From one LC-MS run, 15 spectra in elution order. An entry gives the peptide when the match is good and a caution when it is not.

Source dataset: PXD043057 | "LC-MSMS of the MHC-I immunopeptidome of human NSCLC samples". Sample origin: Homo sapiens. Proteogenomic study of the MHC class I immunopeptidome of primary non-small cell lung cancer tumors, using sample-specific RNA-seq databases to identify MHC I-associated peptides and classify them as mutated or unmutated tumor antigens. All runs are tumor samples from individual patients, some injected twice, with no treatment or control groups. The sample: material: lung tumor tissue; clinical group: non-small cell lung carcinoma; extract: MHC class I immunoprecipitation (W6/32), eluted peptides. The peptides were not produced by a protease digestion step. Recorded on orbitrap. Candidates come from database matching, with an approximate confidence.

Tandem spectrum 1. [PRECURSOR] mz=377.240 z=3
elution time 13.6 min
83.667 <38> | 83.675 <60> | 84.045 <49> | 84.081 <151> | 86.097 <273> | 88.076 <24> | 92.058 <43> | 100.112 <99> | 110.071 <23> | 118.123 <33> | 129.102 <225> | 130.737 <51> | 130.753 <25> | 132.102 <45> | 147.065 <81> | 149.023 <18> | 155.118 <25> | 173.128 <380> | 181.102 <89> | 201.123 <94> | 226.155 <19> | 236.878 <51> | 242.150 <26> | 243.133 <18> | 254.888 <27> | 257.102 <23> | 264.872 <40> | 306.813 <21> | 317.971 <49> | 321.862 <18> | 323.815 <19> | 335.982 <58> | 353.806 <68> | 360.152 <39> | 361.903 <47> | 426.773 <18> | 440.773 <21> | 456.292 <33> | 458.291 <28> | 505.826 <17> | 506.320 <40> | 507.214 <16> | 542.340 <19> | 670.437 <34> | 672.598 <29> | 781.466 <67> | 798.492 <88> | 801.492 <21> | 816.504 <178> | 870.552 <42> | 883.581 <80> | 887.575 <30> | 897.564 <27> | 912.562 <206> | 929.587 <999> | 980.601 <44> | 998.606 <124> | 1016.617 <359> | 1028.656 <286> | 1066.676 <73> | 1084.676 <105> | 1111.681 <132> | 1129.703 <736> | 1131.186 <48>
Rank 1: TVKERKKQL (95%)
Identified fragments: 929.587 -> y_7 | 1129.703 -> parent | 173.128 -> a_2 | 1028.656 -> y_8 | 86.097 -> Imm-L/I | 912.562 -> y_7-NH3 | 84.081 -> Imm-K-NH3 | 998.606 -> b_8 | 201.123 -> b_2 | 84.045 -> Imm-E-H2O | 132.102 -> y_1 | 980.601 -> b_8-H2O | 870.552 -> b_7 | 506.320 -> y_8-NH3²⁺ | 456.292 -> y_7-H2O²⁺ | 242.150 -> y_2-H2O | 801.492 -> y_6 | 542.340 -> internal KERK | 426.773 -> b_7-H2O²⁺ | 243.133 -> y_2-NH3 | 505.826 -> y_8-H2O²⁺

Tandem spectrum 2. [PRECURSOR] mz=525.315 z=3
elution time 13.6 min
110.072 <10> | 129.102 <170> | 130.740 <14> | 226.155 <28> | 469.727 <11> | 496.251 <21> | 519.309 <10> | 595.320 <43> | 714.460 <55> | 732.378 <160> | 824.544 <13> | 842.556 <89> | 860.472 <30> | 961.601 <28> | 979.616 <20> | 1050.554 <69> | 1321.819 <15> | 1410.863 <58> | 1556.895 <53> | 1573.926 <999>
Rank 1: RLSKTKKHVSRAY (90%)
Identified fragments: 1573.926 -> parent | 732.378 -> y_6 | 842.556 -> b_7 | 714.460 -> b_6 | 595.320 -> y_5 | 860.472 -> y_7 | 961.601 -> b_8-H2O | 496.251 -> y_4 | 979.616 -> b_8 | 1321.819 -> b_11 | 824.544 -> b_7-H2O | 519.309 -> parent-H2O³⁺ | 110.072 -> Imm-H

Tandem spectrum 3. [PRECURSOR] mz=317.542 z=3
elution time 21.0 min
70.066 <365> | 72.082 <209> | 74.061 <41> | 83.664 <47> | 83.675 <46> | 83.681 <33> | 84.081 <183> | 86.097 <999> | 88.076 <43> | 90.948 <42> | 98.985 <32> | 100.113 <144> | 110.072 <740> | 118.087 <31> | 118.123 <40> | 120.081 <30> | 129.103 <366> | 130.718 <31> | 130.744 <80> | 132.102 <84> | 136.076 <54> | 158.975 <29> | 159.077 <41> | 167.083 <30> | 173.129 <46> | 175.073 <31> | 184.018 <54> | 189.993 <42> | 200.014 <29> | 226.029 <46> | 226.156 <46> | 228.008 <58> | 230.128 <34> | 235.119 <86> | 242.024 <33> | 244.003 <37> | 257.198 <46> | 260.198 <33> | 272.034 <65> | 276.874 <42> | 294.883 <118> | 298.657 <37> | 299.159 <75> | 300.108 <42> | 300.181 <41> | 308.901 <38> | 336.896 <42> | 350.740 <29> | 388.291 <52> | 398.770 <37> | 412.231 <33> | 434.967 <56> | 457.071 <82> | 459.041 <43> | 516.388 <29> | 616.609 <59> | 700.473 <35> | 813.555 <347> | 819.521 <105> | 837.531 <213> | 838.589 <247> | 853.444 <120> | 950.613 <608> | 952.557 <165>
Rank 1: HPSLKKKL (85%)
Identified fragments: 86.097 -> Imm-L/I | 110.072 -> Imm-H | 950.613 -> parent | 70.066 -> Imm-P | 813.555 -> y_7 | 84.081 -> Imm-K-NH3 | 819.521 -> b_7 | 235.119 -> b_2 | 132.102 -> y_1 | 388.291 -> y_3 | 257.198 -> internal KK | 398.770 -> y_7-NH3²⁺ | 260.198 -> y_2 | 516.388 -> y_4

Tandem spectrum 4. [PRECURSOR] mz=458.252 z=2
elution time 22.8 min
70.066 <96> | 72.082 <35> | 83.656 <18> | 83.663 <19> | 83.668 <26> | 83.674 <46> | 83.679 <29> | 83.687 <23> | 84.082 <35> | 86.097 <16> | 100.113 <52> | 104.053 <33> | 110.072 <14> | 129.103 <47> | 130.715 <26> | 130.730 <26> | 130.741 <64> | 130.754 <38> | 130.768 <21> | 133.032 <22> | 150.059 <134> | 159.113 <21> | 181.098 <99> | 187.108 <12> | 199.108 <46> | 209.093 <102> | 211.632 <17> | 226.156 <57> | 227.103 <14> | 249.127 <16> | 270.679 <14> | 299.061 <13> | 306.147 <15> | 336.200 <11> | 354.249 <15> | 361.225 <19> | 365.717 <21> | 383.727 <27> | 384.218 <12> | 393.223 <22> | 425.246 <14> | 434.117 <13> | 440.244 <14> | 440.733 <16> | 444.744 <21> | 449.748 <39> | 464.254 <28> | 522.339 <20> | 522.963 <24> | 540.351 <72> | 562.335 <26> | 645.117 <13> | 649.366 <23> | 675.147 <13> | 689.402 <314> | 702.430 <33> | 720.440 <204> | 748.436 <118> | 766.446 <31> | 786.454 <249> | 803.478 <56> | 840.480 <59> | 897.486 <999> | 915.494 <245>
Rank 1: EPPKKSVM (99%)
Identified fragments: 689.402 -> y_6 | 786.454 -> y_7 | 915.494 -> parent | 150.059 -> y_1 | 748.436 -> b_7-H2O | 209.093 -> b_2-H2O | 70.066 -> Imm-P | 540.351 -> internal PKKSV | 199.108 -> a_2 | 72.082 -> Imm-V | 84.082 -> Imm-K-NH3 | 104.053 -> Imm-M | 766.446 -> b_7 | 464.254 -> y_4 | 383.727 -> b_7²⁺ | 562.335 -> b_5-H2O | 649.366 -> b_6-H2O | 249.127 -> y_2 | 354.249 -> internal PKK | 306.147 -> b_3-H2O | 227.103 -> b_2 | 336.200 -> y_6-H2O²⁺

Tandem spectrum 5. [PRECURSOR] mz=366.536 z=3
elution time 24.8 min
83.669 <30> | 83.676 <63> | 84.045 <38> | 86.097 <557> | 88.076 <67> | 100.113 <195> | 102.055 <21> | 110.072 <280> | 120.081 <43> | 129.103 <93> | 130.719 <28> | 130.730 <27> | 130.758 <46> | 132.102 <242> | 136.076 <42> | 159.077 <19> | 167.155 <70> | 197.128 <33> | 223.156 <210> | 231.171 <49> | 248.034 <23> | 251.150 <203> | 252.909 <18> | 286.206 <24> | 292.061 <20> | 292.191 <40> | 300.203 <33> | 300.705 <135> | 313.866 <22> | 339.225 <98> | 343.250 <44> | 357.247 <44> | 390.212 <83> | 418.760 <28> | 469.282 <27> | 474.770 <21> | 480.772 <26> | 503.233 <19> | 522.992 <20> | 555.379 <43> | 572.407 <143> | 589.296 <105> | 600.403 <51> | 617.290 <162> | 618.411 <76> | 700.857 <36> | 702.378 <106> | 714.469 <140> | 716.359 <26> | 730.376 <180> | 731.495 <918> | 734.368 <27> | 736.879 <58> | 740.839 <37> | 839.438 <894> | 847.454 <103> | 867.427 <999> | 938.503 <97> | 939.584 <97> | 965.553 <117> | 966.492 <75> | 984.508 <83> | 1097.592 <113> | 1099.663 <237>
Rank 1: HIHDRAHVI (90%)
Identified fragments: 867.427 -> b_7 | 839.438 -> a_7 | 86.097 -> Imm-L/I | 110.072 -> Imm-H | 132.102 -> y_1 | 223.156 -> a_2 | 251.150 -> b_2 | 730.376 -> b_6 | 1097.592 -> parent | 702.378 -> a_6 | 847.454 -> y_7 | 938.503 -> a_8 | 966.492 -> b_8 | 231.171 -> y_2 | 480.772 -> y_8²⁺ | 503.233 -> b_4

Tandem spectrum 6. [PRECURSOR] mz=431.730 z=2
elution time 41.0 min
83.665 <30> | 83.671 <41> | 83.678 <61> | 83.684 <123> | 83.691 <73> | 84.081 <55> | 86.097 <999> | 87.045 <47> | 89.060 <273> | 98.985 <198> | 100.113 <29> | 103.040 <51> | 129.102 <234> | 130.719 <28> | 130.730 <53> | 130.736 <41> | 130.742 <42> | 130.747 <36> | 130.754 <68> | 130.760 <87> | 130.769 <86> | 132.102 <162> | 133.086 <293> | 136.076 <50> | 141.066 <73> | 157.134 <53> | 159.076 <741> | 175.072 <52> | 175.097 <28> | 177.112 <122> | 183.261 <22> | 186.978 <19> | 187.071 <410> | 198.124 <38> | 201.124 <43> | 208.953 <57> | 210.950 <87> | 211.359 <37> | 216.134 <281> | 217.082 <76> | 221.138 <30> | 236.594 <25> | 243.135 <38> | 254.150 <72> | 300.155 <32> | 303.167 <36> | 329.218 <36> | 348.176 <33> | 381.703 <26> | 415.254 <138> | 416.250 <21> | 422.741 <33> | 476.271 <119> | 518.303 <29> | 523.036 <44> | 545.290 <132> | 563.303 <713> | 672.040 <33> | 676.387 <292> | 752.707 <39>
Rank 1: DAISKSEL (90%)
Identified fragments: 86.097 -> Imm-L/I | 159.076 -> a_2 | 563.303 -> y_5 | 187.071 -> b_2 | 676.387 -> y_6 | 216.134 -> internal SK | 132.102 -> y_1 | 545.290 -> y_5-H2O | 476.271 -> y_4 | 217.082 -> internal SE | 84.081 -> Imm-K-NH3 | 201.124 -> internal IS | 243.135 -> y_2-H2O | 198.124 -> internal SK-H2O | 303.167 -> internal SKS | 329.218 -> internal ISK | 348.176 -> y_3 | 300.155 -> b_3 | 416.250 -> internal ISKS

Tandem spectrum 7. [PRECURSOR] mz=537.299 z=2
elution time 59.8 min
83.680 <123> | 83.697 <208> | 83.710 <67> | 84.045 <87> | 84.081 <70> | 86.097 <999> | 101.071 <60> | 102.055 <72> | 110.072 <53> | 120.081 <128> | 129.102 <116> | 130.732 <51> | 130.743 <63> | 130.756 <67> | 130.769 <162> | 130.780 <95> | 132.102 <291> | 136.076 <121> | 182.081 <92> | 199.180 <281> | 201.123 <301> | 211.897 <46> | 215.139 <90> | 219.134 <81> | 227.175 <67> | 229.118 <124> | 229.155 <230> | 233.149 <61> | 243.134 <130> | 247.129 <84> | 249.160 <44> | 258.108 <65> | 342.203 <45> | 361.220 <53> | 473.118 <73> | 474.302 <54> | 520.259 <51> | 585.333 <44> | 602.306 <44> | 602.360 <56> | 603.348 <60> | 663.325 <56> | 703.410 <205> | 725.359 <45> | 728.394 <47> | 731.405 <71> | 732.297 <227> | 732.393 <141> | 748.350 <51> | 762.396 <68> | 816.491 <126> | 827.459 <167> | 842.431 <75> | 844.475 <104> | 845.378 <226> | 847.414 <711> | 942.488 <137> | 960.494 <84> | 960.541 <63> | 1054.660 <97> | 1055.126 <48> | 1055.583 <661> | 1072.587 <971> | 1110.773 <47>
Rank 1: LEVFLENPL (98%)
Identified fragments: 86.097 -> Imm-L/I | 132.102 -> y_1 | 229.155 -> y_2 | 732.393 -> y_6 | 942.488 -> b_8 | 243.134 -> b_2 | 120.081 -> Imm-F | 215.139 -> a_2 | 84.045 -> Imm-E-H2O | 960.494 -> y_8 | 102.055 -> Imm-E | 731.405 -> b_6 | 602.360 -> b_5 | 342.203 -> b_3 | 585.333 -> y_5
Another precursor seems to contribute: LLDEEISRV, 2+, precursor 537.30. Ions: 227.175 -> b_2 | 361.220 -> y_3 | 474.302 -> y_4 | 603.348 -> y_5 | 847.414 -> y_7

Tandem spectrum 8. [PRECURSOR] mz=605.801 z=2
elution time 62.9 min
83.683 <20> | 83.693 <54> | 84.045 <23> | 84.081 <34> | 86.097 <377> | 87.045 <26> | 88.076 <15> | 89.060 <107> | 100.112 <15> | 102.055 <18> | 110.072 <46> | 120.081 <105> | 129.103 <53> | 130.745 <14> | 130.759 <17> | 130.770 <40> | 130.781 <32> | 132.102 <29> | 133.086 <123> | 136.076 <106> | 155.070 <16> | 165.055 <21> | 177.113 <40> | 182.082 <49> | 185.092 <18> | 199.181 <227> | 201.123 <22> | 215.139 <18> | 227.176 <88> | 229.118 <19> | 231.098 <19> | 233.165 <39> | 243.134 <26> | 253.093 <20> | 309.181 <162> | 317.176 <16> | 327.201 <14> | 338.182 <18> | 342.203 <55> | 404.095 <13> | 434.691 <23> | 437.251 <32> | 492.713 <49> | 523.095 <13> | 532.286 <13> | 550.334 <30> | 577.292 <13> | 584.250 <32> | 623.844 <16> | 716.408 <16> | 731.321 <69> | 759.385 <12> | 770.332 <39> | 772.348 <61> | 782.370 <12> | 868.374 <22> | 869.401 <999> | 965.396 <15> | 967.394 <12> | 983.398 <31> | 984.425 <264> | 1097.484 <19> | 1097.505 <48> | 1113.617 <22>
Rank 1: unassigned

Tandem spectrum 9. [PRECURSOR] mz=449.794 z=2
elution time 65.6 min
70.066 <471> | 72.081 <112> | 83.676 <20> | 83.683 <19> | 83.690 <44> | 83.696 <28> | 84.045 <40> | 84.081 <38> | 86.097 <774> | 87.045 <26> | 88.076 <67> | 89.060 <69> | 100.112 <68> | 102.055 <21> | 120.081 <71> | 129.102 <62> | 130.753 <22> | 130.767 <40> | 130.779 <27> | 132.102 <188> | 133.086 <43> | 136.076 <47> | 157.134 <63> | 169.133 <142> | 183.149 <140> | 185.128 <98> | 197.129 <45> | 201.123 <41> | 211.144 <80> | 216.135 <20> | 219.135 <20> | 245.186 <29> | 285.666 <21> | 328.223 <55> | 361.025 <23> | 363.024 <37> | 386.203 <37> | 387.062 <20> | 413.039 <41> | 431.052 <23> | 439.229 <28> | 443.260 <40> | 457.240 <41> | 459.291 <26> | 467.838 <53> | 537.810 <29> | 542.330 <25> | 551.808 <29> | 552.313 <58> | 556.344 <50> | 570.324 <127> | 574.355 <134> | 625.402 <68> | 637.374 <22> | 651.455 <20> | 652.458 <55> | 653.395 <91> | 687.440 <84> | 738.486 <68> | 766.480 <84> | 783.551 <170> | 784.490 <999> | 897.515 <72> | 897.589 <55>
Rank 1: no confident match

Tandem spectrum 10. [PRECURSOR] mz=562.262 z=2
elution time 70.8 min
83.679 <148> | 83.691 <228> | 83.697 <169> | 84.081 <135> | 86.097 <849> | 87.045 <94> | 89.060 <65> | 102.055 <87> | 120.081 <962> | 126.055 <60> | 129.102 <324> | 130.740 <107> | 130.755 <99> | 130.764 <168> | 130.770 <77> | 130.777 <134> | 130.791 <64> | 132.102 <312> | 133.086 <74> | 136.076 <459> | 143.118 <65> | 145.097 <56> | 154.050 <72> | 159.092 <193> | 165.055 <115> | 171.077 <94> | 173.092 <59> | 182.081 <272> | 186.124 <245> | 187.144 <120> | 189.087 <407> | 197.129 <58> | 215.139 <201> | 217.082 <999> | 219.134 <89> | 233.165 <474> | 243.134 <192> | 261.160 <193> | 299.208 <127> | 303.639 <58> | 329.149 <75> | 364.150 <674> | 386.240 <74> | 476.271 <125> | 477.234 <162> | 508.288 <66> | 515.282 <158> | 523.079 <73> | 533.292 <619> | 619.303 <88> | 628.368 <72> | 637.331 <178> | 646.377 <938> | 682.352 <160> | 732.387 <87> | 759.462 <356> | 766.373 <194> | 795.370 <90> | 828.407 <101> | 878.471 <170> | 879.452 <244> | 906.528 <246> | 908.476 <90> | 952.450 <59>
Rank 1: unknown
Several fragments fit a peptide of similar m/z: SEFILGKSEL, 2+, precursor 561.81. Ions: 132.102 -> y_1 | 217.082 -> b_2 | 364.150 -> b_3 | 476.271 -> y_4 | 477.234 -> b_4 | 533.292 -> y_5 | 646.377 -> y_6 | 759.462 -> y_7 | 906.528 -> y_8

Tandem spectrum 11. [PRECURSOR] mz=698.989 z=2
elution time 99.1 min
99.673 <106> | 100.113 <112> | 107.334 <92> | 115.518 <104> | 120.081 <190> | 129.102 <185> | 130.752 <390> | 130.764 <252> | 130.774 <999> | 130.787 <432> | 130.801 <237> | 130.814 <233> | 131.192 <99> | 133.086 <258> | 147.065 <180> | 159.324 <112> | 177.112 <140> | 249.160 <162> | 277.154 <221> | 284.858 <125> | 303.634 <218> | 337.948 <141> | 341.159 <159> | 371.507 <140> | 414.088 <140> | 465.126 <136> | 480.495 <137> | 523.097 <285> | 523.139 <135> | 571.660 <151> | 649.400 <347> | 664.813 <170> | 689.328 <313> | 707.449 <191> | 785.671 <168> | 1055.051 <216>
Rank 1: no reliable match

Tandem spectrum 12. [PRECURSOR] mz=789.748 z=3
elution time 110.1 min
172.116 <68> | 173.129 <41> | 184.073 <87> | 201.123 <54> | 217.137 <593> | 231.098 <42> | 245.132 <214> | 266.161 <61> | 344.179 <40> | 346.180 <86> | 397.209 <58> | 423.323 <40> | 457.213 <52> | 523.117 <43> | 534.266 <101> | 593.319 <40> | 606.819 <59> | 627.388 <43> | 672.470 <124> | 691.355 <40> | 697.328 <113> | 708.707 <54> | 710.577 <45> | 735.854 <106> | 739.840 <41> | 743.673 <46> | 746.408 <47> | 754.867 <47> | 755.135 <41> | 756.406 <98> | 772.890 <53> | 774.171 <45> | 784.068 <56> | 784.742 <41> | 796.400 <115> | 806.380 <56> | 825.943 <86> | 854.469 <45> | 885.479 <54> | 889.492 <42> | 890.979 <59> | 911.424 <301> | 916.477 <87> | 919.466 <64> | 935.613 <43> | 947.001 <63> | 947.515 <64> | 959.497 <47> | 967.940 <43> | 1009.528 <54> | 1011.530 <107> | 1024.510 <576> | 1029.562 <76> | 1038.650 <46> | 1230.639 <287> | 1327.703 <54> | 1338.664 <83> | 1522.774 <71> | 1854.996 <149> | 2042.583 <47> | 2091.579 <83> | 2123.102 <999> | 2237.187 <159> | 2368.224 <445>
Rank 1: MLTELEKALNSIIDVYHKYS (99%)
Identified fragments: 2123.102 -> y_18 | 217.137 -> a_2 | 1024.510 -> y_8 | 911.424 -> y_7 | 1230.639 -> b_11 | 245.132 -> b_2 | 796.400 -> y_6 | 697.328 -> y_5 | 1011.530 -> y_17²⁺ | 534.266 -> y_4 | 916.477 -> b_8 | 346.180 -> b_3 | 825.943 -> y_14²⁺ | 1338.664 -> y_11 | 1029.562 -> b_9 | 1522.774 -> y_13 | 947.001 -> y_16²⁺ | 266.161 -> internal HK | 606.819 -> b_11-H2O²⁺ | 397.209 -> y_3 | 784.068 -> parent-NH3³⁺ | 201.123 -> internal SI | 457.213 -> b_4-H2O | 231.098 -> internal TE | 173.129 -> internal SI-CO | 344.179 -> internal LTE

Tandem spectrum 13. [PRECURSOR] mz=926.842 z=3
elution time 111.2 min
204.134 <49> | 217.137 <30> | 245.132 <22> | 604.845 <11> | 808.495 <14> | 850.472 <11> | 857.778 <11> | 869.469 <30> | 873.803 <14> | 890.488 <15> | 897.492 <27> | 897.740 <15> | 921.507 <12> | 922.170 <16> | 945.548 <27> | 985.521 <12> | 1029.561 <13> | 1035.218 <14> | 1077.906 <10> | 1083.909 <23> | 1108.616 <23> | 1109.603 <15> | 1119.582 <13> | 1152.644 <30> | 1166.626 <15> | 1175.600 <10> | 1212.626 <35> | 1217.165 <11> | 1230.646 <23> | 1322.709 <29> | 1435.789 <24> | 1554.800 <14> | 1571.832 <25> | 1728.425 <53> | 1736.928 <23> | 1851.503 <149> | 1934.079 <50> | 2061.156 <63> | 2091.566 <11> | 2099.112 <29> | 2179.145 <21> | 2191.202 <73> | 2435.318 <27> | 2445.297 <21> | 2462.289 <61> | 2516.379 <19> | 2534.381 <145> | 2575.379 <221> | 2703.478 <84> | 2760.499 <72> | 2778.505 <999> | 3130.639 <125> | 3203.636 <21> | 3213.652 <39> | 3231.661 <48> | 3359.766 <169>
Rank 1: MLTELEKALNSIIDVYHKYSLIKG (99%)
Identified fragments: 2778.505 -> parent | 2575.379 -> b_22 | 2534.381 -> y_22 | 2703.478 -> b_23 | 2191.202 -> y_19 | 2462.289 -> b_21 | 1934.079 -> y_17 | 204.134 -> y_2 | 1212.626 -> b_11-H2O | 217.137 -> a_2 | 1152.644 -> y_20²⁺ | 1322.709 -> y_11 | 2099.112 -> b_18 | 945.548 -> y_8 | 1571.832 -> b_14 | 1435.789 -> y_12 | 1230.646 -> b_11 | 1108.616 -> y_9 | 245.132 -> b_2 | 2445.297 -> b_21-NH3 | 2516.379 -> y_22-H2O | 808.495 -> y_7 | 1554.800 -> b_14-NH3 | 1029.561 -> b_9 | 1217.165 -> y_21²⁺

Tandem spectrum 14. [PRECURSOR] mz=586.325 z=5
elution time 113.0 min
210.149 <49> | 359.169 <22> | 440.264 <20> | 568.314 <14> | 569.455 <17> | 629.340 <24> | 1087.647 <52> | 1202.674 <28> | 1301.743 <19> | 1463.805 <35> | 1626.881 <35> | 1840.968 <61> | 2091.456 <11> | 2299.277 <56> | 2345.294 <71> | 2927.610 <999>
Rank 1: RLFPDFFTRVALYVDWIRSTLRR (60%)
Identified fragments: 2927.610 -> parent | 1840.968 -> b_15 | 2299.277 -> y_18 | 1087.647 -> y_8 | 1463.805 -> b_12 | 1626.881 -> b_13 | 1202.674 -> y_9 | 629.340 -> b_5 | 1301.743 -> y_10

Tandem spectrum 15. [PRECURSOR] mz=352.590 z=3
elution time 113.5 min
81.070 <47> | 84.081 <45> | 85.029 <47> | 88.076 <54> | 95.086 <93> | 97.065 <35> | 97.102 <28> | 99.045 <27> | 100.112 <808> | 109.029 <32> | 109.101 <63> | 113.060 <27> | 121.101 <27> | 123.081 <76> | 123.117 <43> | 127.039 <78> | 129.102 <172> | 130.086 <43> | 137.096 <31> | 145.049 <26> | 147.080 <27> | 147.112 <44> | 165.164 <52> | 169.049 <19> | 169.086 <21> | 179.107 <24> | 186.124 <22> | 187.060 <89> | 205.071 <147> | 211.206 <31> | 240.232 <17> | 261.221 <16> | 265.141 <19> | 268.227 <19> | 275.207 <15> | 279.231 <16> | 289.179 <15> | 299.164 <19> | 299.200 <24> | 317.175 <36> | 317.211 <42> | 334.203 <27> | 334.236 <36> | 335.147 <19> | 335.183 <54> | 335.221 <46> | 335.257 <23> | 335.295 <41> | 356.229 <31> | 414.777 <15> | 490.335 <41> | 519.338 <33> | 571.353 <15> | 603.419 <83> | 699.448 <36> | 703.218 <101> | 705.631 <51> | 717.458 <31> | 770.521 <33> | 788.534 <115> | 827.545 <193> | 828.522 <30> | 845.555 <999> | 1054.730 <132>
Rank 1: no reliable match